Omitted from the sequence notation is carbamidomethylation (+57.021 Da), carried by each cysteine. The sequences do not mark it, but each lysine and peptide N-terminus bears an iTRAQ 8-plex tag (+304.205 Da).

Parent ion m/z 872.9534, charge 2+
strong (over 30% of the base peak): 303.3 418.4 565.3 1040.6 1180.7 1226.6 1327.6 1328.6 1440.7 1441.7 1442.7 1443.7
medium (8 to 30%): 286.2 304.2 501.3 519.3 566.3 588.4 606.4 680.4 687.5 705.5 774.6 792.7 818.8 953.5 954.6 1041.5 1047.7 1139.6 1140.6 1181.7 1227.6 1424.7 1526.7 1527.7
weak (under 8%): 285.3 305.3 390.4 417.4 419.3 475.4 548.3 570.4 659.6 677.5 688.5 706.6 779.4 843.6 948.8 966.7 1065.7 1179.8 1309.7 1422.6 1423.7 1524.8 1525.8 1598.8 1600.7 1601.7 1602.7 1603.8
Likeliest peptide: LTSVSSSVDFDQR (confidence 99%)
Mods: only the fixed ones; Chemical formula: C67[13C]7H121N20[15N]O27; Calculated mass: 1743.8946 Da; Mass error: -1.3 ppm; Matched intensity: 80%; Backbone bonds with an ion: 9 of 12; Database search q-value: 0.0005; Precursor neutral mass: 1743.892 Da
Annotation:
285.3 → y2-H2O
286.2 → y2-NH3
303.3 → y2
390.4 → a1
418.4 → b1 or y3
501.3 → b2-H2O
519.3 → b2
548.3 → y4-NH3
565.3 → y4
566.3 → y4 isotope
570.4 → y10++
588.4 → b3-H2O
606.4 → b3
677.5 → a4
680.4 → y5
687.5 → b4-H2O
688.5 → b4-H2O isotope
705.5 → b4
706.6 → b4 isotope
774.6 → b5-H2O
779.4 → y6
792.7 → b5
953.5 → y8
954.6 → y8 isotope
966.7 → b7
1040.6 → y9
1041.5 → y9 isotope
1047.7 → b8-H2O
1065.7 → b8
1139.6 → y10
1140.6 → y10 isotope
1180.7 → b9
1181.7 → b9 isotope
1226.6 → y11
1227.6 → y11 isotope
1327.6 → y12
1328.6 → y12 isotope
1424.7 → b11-H2O
1442.7 → b11
1443.7 → b11 isotope

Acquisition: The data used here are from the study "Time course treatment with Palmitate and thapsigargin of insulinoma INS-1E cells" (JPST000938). Species sampled: Rattus rattus. The sample: material: INS-1E insulinoma cells; strain: INS-1E. The protease here was trypsin. Note that the data were acquired on LTQ Orbitrap Velos with CID fragmentation. Fragment tolerance: 0.5 m/z.